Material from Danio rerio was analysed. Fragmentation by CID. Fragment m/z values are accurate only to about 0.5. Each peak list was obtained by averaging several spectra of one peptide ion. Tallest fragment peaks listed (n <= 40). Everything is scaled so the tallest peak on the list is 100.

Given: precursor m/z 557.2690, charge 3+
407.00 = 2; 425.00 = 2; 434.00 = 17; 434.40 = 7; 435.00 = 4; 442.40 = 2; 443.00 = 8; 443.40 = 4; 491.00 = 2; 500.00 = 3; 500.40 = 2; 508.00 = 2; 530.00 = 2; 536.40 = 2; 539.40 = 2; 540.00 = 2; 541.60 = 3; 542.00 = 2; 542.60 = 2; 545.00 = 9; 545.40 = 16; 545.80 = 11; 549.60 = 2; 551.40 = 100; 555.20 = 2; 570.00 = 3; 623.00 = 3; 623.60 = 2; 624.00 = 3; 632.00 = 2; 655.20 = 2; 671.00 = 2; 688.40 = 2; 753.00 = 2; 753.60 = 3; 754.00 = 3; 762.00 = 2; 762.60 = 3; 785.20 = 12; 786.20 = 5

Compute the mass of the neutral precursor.
M = (m/z − 1.00728) × 3 = 1668.785 Da.

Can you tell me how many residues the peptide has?
14 residues long.

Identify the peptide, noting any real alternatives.
VHLSAM[Oxidation]TENTYLM[Oxidation]K
Estimated confidence: 0.99

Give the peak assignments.
y3 = 407.00; b8-H2O(2+) = 434.00; parent-H2O(3+) = 551.40; b6 = 655.20; y6 = 785.20; y6 isotope = 786.20

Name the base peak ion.
The signal at m/z 551.40 corresponds to parent-H2O(3+), namely the whole peptide after loss of water.

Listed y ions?
y3 and y6.

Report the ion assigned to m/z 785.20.
The ion at m/z 785.20 is y6, corresponding to the last 6 residues (NTYLMK), charge 1+.